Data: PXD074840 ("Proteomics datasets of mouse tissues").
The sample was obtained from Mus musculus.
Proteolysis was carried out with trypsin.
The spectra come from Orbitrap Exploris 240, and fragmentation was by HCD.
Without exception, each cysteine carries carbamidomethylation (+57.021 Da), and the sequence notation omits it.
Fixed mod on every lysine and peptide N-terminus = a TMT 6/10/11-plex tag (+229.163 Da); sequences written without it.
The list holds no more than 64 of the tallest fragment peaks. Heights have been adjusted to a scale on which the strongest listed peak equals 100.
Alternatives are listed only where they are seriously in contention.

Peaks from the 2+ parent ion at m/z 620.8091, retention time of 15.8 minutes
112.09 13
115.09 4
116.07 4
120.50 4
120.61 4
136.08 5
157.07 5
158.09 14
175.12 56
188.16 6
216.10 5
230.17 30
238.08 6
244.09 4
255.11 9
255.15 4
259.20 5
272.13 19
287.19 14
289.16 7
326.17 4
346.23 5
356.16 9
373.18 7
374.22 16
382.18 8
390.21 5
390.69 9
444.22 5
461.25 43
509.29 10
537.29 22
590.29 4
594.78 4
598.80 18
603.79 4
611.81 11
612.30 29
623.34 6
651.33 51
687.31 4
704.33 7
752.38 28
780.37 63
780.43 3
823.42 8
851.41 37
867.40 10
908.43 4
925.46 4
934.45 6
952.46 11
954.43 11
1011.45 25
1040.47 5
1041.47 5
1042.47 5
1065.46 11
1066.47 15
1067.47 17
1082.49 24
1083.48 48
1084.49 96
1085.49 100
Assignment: GSYNEATNR
How sure: firm
Share of listed intensity explained: 55%
Bonds covered: 8 of 8
Neutral mass: 1239.604 Da
Marked peaks: b5 780.37; y1 175.12; b4 651.33; y4 461.25; b6 851.41; whole tag 230.17; precursor-17^2+ 612.30; a5 752.38; b3 537.29; y2-17 272.13; b2 374.22; b1 287.19; y1-17 158.09; imm R-17 112.09; b7 952.46; y8 954.43; precursor-18^2+ 611.81; y7 867.40; a3 509.29; a6 823.42; y3-17 373.18; y6 704.33; y2 289.16; b7-18 934.45; a4 623.34; a1 259.20; a2 346.23; internal TN 216.10; y4-17 444.22; imm Y 136.08; y3 390.21; y6-17 687.31; y5 590.29; internal NE 244.09